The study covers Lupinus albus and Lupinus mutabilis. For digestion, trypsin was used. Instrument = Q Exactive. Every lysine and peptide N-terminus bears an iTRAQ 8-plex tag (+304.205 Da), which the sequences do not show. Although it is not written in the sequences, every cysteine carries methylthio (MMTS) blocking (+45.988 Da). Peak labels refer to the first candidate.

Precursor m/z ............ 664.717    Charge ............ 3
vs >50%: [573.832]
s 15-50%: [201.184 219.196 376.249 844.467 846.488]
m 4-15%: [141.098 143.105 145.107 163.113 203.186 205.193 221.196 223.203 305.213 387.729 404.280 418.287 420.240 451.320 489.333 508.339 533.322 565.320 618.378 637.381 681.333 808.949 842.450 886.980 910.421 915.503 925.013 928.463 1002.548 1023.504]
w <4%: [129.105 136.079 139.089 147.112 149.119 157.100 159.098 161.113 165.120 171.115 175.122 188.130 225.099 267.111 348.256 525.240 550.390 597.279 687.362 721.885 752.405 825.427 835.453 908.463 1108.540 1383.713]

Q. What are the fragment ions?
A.
305.213: whole tag
348.256: a1+
376.249: b1+
451.320: y1+
489.333: b2+
550.390: y2+
565.320: y7-NH3++
573.832: y7++
597.279: int(PNNRD)
618.378: b3+
721.885: b10++
752.405: y10++
808.949: y11++
846.488: b5+

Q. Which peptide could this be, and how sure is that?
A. ALEIDPNNRDVK
Assignment confidence: 99%